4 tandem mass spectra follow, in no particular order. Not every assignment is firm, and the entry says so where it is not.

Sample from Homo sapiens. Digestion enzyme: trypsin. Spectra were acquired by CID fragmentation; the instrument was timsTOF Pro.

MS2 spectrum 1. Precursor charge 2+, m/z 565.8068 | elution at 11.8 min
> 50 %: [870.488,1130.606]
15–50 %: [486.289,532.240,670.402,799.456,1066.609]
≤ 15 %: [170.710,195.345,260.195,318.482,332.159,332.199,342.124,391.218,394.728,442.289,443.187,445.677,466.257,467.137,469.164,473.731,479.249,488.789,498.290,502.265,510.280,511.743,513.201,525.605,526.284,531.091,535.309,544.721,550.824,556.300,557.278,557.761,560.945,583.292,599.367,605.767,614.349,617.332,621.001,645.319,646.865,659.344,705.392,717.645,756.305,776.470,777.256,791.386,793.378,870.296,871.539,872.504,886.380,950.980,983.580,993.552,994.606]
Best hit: none found
Measured neutral mass: 1129.599 Da

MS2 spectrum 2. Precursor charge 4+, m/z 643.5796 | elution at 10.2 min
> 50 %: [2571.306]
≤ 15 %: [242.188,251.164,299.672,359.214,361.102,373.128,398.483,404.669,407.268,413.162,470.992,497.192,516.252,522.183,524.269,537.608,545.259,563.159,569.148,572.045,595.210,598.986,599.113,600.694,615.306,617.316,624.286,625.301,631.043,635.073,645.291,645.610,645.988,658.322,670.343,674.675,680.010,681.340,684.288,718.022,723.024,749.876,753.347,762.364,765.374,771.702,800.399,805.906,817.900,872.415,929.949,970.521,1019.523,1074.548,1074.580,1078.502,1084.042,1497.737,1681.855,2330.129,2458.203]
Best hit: LKYENELALHQSVESDVN[Deamidated]GLRR (80%)
Measured neutral mass: 2570.289 Da
Interpreted peaks:
  251.16 y4++
  1497.74 y13
  805.91 y14++
  537.61 y14+++
  1681.86 y15
  598.99 y16+++
  1019.52 y18++
  680.01 y18+++
  1084.04 y19++
  723.02 y19+++
  2330.13 y20
  2458.20 y21
  242.19 b2
  1074.58 b9
  670.34 b11++
  2571.31 parent

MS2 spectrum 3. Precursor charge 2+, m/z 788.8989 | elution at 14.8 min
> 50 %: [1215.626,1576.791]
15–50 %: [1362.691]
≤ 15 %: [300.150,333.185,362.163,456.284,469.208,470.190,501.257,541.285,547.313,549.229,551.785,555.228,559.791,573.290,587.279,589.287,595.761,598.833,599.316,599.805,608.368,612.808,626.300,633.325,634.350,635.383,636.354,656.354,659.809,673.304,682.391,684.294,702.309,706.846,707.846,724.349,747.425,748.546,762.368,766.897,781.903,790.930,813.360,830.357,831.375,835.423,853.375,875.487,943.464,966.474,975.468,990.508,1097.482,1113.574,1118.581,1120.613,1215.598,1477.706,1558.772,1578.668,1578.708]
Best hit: not identified
Measured neutral mass: 1575.783 Da

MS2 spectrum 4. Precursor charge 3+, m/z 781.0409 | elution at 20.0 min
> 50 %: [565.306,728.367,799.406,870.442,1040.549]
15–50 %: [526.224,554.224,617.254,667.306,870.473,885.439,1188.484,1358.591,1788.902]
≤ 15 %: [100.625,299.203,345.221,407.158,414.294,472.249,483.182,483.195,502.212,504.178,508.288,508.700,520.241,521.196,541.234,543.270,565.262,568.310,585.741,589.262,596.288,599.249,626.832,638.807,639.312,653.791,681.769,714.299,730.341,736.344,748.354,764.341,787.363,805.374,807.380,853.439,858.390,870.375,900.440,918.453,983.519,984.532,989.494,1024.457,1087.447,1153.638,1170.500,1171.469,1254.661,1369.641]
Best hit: LAAC[Trioxidation]FLDSM[Oxidation]ATLGLAAYGYGIR (85%)
Elemental formula: C103H161N25O33S2
Mass error: -5.2 ppm
Measured neutral mass: 2340.101 Da
Order not shown by the fragments: L1-C4, D7-A10, G20-R22
Interpreted peaks:
  345.22 y3
  508.29 y4
  565.31 y5
  728.37 y6
  799.41 y7
  870.44 y8
  983.52 y9
  1040.55 y10
  1153.64 y11
  1254.66 y12
  407.16 b4
  554.22 b5
  667.31 b6
  1087.45 b10
  1188.48 b11
  1358.59 b13
  885.44 y17-H2O++
  639.31 a6